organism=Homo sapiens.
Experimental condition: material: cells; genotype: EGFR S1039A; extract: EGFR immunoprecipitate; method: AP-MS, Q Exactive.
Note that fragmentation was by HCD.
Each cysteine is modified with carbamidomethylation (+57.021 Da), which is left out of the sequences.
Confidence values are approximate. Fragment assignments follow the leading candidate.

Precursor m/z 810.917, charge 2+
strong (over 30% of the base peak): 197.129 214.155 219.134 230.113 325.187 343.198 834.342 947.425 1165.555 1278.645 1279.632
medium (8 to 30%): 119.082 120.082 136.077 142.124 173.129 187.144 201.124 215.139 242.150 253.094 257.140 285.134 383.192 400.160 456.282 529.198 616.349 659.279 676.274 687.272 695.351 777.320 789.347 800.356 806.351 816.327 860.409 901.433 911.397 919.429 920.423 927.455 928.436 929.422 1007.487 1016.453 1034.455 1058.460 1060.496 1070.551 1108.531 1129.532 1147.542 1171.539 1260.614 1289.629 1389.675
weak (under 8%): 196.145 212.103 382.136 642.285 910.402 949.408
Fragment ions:
- y2, 219.134
- y5, 616.349
- y7, 860.409
- y8, 1007.487
- y9, 1108.531
- y10, 1165.555
- y11, 1278.645
- b2, 215.139
- b3, 343.198
- b4, 456.282
- b11, 1289.629
- y2-H2O, 201.124
- y10-H2O, 1147.542
- y12-NH3, 1389.675
- b2-H2O, 197.129
- b3-H2O, 325.187
- a2, 187.144
- int TQ-H2O, 212.103
- int QL-CO, 214.155
- int TQ, 230.113
- int QL, 242.150
- int DH, 253.094
- int HF-CO, 257.140
- int HF, 285.134
- int EDH, 382.136
- int DHF, 400.160
- Imm-F, 120.082
Ranked matches:
* LTQLGTFEDHFLSL	very strong, 99%
Modified residues: none
Formula: C75H113N17O23
Calculated monoisotopic mass: 1619.8195 Da
Backbone bonds with an ion: 9 of 13
Protein: Epidermal growth factor receptor (EGFR, P00533)
Protein positions: 38-51
Taxon: Homo sapiens
Neutral mass: 1619.819 Da
Order not shown by the fragments: L1-T2, E8-D9, H10-F11, S13-L14